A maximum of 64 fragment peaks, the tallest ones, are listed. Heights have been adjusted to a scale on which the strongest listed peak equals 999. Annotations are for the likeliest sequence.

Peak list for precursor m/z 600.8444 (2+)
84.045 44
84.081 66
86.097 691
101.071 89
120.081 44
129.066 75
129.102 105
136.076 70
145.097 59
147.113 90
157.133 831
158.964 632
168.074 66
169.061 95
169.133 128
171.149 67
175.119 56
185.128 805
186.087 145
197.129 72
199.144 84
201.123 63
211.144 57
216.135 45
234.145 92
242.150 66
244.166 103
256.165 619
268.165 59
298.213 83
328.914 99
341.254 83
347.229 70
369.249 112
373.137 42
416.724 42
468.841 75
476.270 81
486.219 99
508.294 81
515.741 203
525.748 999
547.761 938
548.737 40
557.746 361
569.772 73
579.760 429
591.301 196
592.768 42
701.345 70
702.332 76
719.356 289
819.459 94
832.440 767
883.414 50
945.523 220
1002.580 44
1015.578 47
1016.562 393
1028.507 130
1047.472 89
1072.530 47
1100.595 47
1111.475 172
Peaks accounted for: 147.11 y_1 +K, 234.15 y_2 +S, 347.23 y_3 +I, 476.27 y_4 +E, 591.30 y_5 +D, 719.36 y_6 +Q, 832.44 y_7 +L, 416.72 y_7^2, 945.52 y_8 +I, 1016.56 y_9 +A, 185.13 b_2 +AL, 256.17 b_3 +A, 369.25 b_4 +I, 129.10 y_1-H2O, 216.14 y_2-H2O, 701.35 y_6-H2O, 702.33 y_6-NH3, 157.13 a_2, 341.25 a_4, 201.12 internal IS, 242.15 internal LQ, 298.21 internal LAI, 373.14 internal QDE, 486.22 internal LQDE, 84.05 imm(E-H2O), 84.08 imm(K-NH3), 86.10 imm(L/I), 101.07 imm(Q)
What it could be: {"ALAILQDEISK": "very high, 99%"}
Elemental formula: C53H93N13O18; Calculated monoisotopic mass: 1199.6762 Da; Precursor mass error: -1.6 ppm; Taxon: Nitrososphaera viennensis; Observed mass: 1199.674 Da; Order not shown by the fragments: A1-L2

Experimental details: This one is from Nitrososphaera viennensis EN76. Conditions of this sample: strain: EN76; material: membrane fraction; medium: freshwater medium with ammonium chloride and pyruvate; setting: continuous bioreactor culture; extract: n-dodecyl-beta-D-maltoside solubilised membrane proteins, gel bands. Digestion was done with trypsin. These spectra were measured on Q Exactive HF. Processing: isotope clusters collapsed and converted to charge 1; other peaks left as measured.